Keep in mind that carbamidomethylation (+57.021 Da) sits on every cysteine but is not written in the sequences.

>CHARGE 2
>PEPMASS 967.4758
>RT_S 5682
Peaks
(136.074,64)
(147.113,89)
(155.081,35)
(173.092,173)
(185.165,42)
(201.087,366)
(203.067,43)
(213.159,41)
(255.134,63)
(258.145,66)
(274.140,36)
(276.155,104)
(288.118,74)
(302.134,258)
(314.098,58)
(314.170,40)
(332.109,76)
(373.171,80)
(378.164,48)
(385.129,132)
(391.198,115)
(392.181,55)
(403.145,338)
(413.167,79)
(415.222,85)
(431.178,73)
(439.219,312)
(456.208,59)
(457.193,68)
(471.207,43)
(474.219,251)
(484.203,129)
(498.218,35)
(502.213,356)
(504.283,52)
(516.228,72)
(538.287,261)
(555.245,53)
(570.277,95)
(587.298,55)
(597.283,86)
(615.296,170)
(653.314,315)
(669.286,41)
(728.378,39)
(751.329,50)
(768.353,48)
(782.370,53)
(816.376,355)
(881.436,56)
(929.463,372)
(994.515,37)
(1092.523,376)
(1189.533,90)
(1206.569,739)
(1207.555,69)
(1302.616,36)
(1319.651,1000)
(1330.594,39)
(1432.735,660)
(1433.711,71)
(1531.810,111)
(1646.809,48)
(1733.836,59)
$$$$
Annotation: 147.113 (y1+ +K); 276.155 (y2+ +E); 439.219 (y3+ +Y); 538.287 (y4+ +V); 653.314 (y5+ +D); 816.376 (y6+ +Y); 929.463 (y7+ +L); 1092.523 (y8+ +Y); 1206.569 (y9+ +N); 1319.651 (y10+ +L); 1432.735 (y11+ +I); 1531.810 (y12+ +V); 201.087 (b2+ +AE); 288.118 (b3+ +S); 403.145 (b4+ +D); 502.213 (b5+ +V); 615.296 (b6+ +I); 728.378 (b7+ +L); 258.145 (y2-H2O+); 1189.533 (y9-NH3+); 1302.616 (y10-NH3+); 484.203 (b5-H2O+); 597.283 (b6-H2O+); 173.092 (a2+); 474.219 (a5+); 185.165 (int. VI-CO); 203.067 (int. SD); 213.159 (int. VI); 302.134 (int. SDV); 314.098 (int. ESD-H2O); 332.109 (int. ESD); 378.164 (int. YDV); 391.198 (int. LNY); 392.181 (int. LYD); 415.222 (int. SDVI); 431.178 (int. ESDV); 504.283 (int. ILNY); 555.245 (int. YLYD); 136.074 (imm(Y))
Putative peptide: AESDVILNYLYDVYEK
Chance of being right: 99%
PTMs: none
Elemental formula: C89H132N18O30
Precursor error: +0.7 ppm
Intensity explained: 84%
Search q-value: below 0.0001

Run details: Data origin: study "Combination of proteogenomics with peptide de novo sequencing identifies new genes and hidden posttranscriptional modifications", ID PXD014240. Species sampled: Sordaria macrospora. The sample: strain: R19027 (wild type); genotype: wild type; genome: PRJNA391581; material: mycelium; time: 7 days; medium: BMM liquid medium; method: trypsin digestion, pH 8. Digestion was done with trypsin.